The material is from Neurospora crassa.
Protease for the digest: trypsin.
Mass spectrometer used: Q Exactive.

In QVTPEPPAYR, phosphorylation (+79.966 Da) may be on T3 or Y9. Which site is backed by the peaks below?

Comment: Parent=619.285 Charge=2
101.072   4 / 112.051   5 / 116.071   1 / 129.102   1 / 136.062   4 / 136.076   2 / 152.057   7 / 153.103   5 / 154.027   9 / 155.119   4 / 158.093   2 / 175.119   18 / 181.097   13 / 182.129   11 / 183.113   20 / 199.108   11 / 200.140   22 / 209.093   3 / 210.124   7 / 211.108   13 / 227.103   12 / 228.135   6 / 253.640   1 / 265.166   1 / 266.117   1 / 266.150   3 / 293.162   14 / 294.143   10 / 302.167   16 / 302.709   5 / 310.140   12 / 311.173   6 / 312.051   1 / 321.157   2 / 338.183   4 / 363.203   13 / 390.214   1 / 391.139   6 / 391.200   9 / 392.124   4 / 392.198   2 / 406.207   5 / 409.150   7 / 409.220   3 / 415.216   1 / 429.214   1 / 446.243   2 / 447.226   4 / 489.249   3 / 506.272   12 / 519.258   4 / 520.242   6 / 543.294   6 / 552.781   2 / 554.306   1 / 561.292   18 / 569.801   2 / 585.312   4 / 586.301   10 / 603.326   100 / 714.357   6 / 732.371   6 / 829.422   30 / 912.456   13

Localized to T3: QVT[Phospho]PEPPAYR. y5++ at 302.167, y5 at 603.326 and y7 at 829.422 can be explained by T3 but not by Y9.

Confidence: firm
Matched peaks: 101.072 [a1], 136.076 [imm Y], 158.093 [y1-NH3], 175.119 [y1], 199.108 [int. PE-CO], 200.140 [a2], 209.093 [int. PE-H2O], 210.124 [b2-H2O], 211.108 [b2-NH3], 227.103 [int. PE], 228.135 [b2], 266.150 [int. PPA], 302.167 [y5++], 311.173 [b3-H3PO4], 321.157 [y2-NH3], 338.183 [y2], 391.139 [b3-H2O], 392.124 [b3-NH3], 392.198 [y3-NH3], 406.207 [y7-H2O++], 409.150 [b3], 409.220 [y3], 415.216 [y7++], 429.214 [int. PPAY], 489.249 [y4-NH3], 506.272 [y4], 586.301 [y5-NH3], 603.326 [y5], 714.357 [y6-H2O], 732.371 [y6], 829.422 [y7], 912.456 [y8-H3PO4]